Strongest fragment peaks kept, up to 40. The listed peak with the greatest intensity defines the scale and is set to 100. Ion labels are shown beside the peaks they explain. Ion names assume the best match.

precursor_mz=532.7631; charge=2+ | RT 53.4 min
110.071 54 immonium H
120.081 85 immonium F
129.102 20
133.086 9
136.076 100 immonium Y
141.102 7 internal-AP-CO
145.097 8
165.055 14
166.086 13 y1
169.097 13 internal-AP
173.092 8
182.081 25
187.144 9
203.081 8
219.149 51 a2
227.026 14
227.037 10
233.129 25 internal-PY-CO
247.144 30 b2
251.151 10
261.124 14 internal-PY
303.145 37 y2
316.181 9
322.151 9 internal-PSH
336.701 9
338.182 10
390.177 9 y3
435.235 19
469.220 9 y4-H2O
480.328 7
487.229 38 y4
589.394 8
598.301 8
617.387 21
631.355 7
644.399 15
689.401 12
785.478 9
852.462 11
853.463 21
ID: VFAPYPSHF
Probability: 0.99
Modified residues: none
Molecular formula: C54H69N11O12
Theoretical neutral mass: 1063.5127 Da
Mass error: -1.0 ppm
Bonds covered: 5 of 8
Protein match: Membrane-spanning 4-domains subfamily A member 7 (MS4A7, Q9GZW8)
Position in protein: 67-75
Taxon: Homo sapiens
Measured neutral mass: 1063.512 Da
Order not fixed by the main ion series: V1-F2, A3-Y5

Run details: In terms of species, the sample is from Homo sapiens. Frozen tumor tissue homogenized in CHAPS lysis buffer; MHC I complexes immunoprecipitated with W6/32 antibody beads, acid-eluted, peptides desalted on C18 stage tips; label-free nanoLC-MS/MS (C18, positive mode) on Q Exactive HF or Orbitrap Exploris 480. Experimental condition: material: lung tumor tissue; clinical group: non-small cell lung carcinoma; extract: MHC class I immunoprecipitation (W6/32), eluted peptides. Protease: none.